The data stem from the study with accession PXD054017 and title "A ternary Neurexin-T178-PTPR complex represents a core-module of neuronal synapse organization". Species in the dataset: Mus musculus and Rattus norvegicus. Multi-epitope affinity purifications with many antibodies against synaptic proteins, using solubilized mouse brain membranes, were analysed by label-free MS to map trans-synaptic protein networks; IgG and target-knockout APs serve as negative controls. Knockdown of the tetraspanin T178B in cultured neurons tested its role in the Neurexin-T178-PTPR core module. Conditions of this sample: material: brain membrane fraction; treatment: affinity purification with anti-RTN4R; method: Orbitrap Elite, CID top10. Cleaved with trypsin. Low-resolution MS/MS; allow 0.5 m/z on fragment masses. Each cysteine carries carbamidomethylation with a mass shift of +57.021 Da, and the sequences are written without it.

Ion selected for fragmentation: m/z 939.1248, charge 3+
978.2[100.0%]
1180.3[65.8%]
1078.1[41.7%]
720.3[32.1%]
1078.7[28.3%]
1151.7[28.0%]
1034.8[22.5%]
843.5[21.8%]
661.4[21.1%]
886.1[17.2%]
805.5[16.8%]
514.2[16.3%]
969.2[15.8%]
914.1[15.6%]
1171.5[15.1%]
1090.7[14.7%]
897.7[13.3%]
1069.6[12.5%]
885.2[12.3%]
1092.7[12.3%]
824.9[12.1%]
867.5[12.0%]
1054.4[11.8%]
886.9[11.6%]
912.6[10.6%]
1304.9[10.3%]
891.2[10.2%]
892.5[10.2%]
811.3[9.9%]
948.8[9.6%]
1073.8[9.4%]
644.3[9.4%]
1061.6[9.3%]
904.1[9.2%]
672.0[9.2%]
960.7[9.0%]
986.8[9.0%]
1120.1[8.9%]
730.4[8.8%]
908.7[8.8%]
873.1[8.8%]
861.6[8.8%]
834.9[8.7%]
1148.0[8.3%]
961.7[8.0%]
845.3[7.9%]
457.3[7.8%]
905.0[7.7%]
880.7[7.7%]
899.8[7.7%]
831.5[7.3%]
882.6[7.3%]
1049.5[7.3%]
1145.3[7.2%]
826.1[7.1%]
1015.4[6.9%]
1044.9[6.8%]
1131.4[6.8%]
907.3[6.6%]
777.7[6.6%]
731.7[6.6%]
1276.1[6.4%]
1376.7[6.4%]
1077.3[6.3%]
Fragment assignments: b5 = 457.3 | b6 = 514.2 | b7-NH3 = 644.3 | b7 = 661.4 | y12++ = 672.0 | y13++ or a8 = 720.3 | b8-H2O = 730.4 | y14++ = 777.7 | y7 = 805.5 | y15++ = 834.9 | b9-H2O = 843.5 | b9 = 861.6 | y26+++ = 873.1 | b19++ = 891.2 | y17++ = 914.1 | b20++ = 948.8 | y19-H2O++ = 969.2 | y19++ = 978.2 | y20++ = 1034.8 | b22++ = 1054.4 | y21++ = 1078.1 | y10 = 1092.7 | y22++ = 1151.7 | y23++ = 1180.3 | b15 = 1376.7
Candidate sequences:
* (+27.99)-GNSGLGFSIAGGTDNPHIGDDPSIFITK, probability 0.85
* something unlisted, probability 0.15
Modified residues: formylation on the N-terminus
Calculated monoisotopic mass: 2814.3461 Da
Intensity explained: 57%
Measured neutral mass: 2814.353 Da
Residues whose order the peaks leave open: G1-N2, S3-L5, A10-G11, G12-T13, H17-I18, S23-K28